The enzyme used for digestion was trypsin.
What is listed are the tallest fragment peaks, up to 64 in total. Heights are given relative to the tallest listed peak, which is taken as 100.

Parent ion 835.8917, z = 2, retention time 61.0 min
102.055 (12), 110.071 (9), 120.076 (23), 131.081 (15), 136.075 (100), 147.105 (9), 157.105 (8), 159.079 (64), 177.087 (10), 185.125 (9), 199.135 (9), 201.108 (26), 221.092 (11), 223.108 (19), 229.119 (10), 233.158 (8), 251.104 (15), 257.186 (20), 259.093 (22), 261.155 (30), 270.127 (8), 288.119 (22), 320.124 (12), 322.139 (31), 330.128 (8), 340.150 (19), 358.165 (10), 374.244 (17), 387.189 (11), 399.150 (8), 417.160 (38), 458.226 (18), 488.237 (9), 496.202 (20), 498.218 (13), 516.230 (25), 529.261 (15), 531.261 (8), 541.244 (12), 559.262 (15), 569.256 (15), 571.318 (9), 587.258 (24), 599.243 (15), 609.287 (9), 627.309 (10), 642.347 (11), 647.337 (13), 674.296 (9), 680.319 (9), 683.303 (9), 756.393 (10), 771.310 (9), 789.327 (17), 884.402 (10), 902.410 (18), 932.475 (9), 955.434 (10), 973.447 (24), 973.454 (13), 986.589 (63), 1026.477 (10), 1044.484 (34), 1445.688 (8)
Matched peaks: 177.087 is y2, 340.150 is y3, 159.079 is b2, 288.119 is b3, 417.160 is b4, 516.230 is b5, 674.296 is b7, 789.327 is b8, 902.410 is b9, 973.447 is b10, 1044.484 is b11, 102.055 is y1-H2O, 322.139 is y3-H2O, 496.202 is y5-H2O, 609.287 is y6-H2O, 680.319 is y7-H2O, 399.150 is b4-H2O, 498.218 is b5-H2O, 569.256 is b6-H2O, 771.310 is b8-H2O, 884.402 is b9-H2O, 955.434 is b10-H2O, 1026.477 is b11-H2O, 131.081 is a2, 488.237 is a5, 221.092 is int. YG, 223.108 is int. SY-CO, 229.119 is int. EV, 251.104 is int. SY, 259.093 is int. EE, 330.128 is int. AEE, 387.189 is int. EVAS, 136.075 is Y immonium
Putative peptide: SAEEVASDIAALSSYGT [firm]
Modifications: none
Molecular formula: C70H111N17O30
Share of listed intensity explained: 59%
Backbone bonds with an ion: 11 of 16
Precursor neutral mass: 1669.769 Da
Termini: one end was not made by the enzyme
Residues whose order the peaks leave open: S1-A2, A6-S7, L12-S14, G16-T17